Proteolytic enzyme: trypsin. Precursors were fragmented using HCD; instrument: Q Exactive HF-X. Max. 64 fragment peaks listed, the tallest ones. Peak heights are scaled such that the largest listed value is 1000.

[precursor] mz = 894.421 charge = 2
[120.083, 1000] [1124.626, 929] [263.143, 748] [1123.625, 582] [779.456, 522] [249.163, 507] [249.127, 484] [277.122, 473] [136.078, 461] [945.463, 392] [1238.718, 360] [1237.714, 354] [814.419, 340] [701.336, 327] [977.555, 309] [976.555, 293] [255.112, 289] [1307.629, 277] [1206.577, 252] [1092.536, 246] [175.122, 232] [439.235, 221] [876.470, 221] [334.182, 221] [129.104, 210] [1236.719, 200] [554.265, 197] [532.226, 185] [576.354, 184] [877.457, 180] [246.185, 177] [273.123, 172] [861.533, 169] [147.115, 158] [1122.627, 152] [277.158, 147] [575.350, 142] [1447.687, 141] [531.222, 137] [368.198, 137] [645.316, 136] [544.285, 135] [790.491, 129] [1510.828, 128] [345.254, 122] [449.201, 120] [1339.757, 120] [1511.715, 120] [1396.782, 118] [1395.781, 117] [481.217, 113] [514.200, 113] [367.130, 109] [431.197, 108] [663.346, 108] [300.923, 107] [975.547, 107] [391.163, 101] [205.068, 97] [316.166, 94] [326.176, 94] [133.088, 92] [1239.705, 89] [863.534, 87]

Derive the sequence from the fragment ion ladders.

Converting the precursor at m/z 894.421 (2+) to neutral mass gives 1786.827 Da.

y ions: C-terminus first, starting mass water plus a proton (19.018):
y1 175.122: +156.104 = R
y3 439.235: +264.113 = maybe T + Y; order not shown
y4 554.265: +115.030 = D
y5 701.336: +147.071 = F
y6 814.419: +113.083 = L/I
y7 945.463: +131.044 = M
y8 1092.536: +147.073 = F
y9 1206.577: +114.041 = N
y10 1307.629: +101.052 = T
Spacing between the final y ion and MH+: 480.21 = an unresolved gap

From the N-terminus, the b series, with one proton (1.007) as its origin:
b2 277.158: +276.151 = maybe L/I + Y; order not shown
b3 334.182: +57.024 = G
b4 481.217: +147.035 = M(+15.99)

That gives (276.151 Da)GM[Oxidation]TNFMLFD(264.113 Da)R; these steps do not settle the rest. L = Leu or Ile.

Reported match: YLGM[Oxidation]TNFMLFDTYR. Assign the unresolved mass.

Gap 276.151 -> YL (276.147)
Gap 264.113 -> TY (264.111)
Its calculated mass is 1786.806 Da, and the precursor gives 1786.827.

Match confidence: almost certain
Peak assignments:
| m/z | ion |
|---|---|
| 120.083 | imm. F |
| 136.078 | imm. Y |
| 175.122 | y1 |
| 249.163 | a2 |
| 277.158 | b2 |
| 316.166 | b3-H2O |
| 334.182 | b3 |
| 439.235 | y3 |
| 481.217 | b4 |
| 554.265 | y4 |
| 645.316 | y10-H2O^2+ |
| 701.336 | y5 |
| 814.419 | y6 |
| 945.463 | y7 |
| 1092.536 | y8 |
| 1206.577 | y9 |
| 1307.629 | y10 |
| 1447.687 | y12-CH4SO |